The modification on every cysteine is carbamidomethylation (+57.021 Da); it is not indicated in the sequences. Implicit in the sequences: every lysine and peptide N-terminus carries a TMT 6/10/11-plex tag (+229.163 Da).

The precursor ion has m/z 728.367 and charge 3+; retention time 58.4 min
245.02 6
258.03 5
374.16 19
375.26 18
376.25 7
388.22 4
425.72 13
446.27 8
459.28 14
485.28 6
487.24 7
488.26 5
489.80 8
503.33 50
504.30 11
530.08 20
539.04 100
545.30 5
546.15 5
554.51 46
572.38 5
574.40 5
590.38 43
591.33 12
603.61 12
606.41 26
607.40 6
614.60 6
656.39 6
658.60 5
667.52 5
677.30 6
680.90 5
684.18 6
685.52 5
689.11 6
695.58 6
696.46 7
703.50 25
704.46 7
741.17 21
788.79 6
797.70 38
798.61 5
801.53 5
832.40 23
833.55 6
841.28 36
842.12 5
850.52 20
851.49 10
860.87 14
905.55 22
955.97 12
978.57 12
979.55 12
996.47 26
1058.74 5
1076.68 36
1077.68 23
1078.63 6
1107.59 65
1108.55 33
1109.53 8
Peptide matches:
1. SAAFDEQEPFELSGATVR, probability 99%
Modifications: only the fixed ones; Theoretical neutral mass: 2182.0745 Da; Explained intensity: 73%; Cleavages seen: 12 of 17; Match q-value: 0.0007; Source protein: Peptidase M16C associated domain-containing protein (PCAL00307_LOCUS1734, A0A7S3ZKN1); Neutral mass: 2182.079 Da; Order not shown by the fragments: S1-A2, D5-E6, F10-E11, T16-R18
Annotated peaks:
y10^2: 539.04
b8: 1107.59
y5: 503.33
b8^2: 554.51
y6: 590.38
b12^2: 797.70
y10: 1076.68
b13^2: 841.28
b8 isotope: 1108.55
b4: 606.41
y7: 703.50
y10 isotope: 1077.68
b11^2: 741.17
b6: 850.52
y10-H2O^2: 530.08
y3: 375.26
b3: 459.28
b6^2: 425.72
y11^2: 603.61
y9: 979.55
y6 isotope: 591.33
b7: 978.57
y5 isotope: 504.30
b6 isotope: 851.49
y4: 446.27
y7 isotope: 704.46
b4 isotope: 607.40
y5-H2O: 485.28
y7-H2O: 685.52
y6-H2O: 572.38
b2: 388.22

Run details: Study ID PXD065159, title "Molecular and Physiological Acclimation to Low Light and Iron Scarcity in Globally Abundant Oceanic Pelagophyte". The sample comes from Pelagomonas calceolata. The study examines how the marine pelagophyte Pelagomonas calceolata acclimates to combined iron and light limitation. Cultures grown at high or low light and iron replete, deplete, or iron-resupplied were sampled at day and night for TMT-labelled proteomics, pooled into five TMT 10-plex sets with internal reference channels and fractionated by high-pH chromatography. Recorded for this sample: strain: CCMP1756; material: cells; medium: Aquil synthetic seawater; mixed conditions: iron replete, deplete and resupply at high and low light, day and night, plus pooled reference; fraction: 3. Digest: trypsin. Data were collected with CID fragmentation on LTQ Orbitrap Velos. MS2 resolution: low (0.5 m/z tolerance).